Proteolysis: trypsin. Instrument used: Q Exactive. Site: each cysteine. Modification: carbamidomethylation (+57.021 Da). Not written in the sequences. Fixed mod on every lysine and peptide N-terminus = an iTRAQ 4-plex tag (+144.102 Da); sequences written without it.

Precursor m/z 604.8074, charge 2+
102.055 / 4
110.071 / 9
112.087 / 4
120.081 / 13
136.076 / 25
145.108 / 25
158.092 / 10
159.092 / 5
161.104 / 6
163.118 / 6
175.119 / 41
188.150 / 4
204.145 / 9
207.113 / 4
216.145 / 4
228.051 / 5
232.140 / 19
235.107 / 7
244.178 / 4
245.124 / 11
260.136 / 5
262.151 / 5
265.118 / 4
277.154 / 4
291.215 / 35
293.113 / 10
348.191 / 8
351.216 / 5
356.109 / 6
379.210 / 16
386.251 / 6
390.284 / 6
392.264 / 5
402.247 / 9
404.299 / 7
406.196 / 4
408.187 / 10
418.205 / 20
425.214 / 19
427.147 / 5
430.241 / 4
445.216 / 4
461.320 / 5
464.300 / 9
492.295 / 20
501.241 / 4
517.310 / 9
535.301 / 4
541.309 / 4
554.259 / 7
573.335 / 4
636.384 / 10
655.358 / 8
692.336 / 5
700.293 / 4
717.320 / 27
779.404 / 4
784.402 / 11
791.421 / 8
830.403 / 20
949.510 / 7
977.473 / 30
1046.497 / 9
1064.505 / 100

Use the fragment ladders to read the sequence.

The precursor ion at m/z 604.8074 carries charge 2+, so its neutral mass is 1207.600 Da.

Take water plus a proton (19.018) as the start and read the y series from the C-terminus:
y1 175.119: +156.101 = R
y2 262.151: +87.032 = S
y3 425.214: +163.063 = Y
y4 554.259: +129.045 = E
y5 717.320: +163.061 = Y
y6 830.403: +113.083 = L/I
y7 977.473: +147.070 = F
Difference between MH+ and the last y ion: 231.13 = S with the terminal +144.10

The b-ion series, read from the N-terminus, with a start of 1.007 (one proton):
b1 232.140: +231.133 = S with the terminal +144.10
b2 379.210: +147.070 = F
b3 492.295: +113.085 = L/I
b4 655.358: +163.063 = Y
b5 784.402: +129.044 = E
Last b ion to whole peptide (MH+, less water): 406.19 = a gap, left open

The peptide matched here is SFLYEYSR; its mass is calculated as 1207.600 Da. These steps cannot tell L from I.

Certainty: 99%
Peak assignments: 102.06: imm. E; 112.09: imm. R-NH3; 120.08: imm. F; 136.08: imm. Y; 145.11: intact tag; 158.09: y1-NH3; 175.12: y1; 204.15: a1; 232.14: b1; 245.12: y2-NH3; 262.15: y2; 265.12: int. YE-CO; 277.15: int. LY; 293.11: int. YE; 351.22: a2; 379.21: b2; 406.20: int. LYE; 408.19: y3-NH3; 425.21: y3; 464.30: a3; 492.30: b3; 554.26: y4; 655.36: b4; 700.29: y5-NH3; 717.32: y5; 784.40: b5; 830.40: y6; 977.47: y7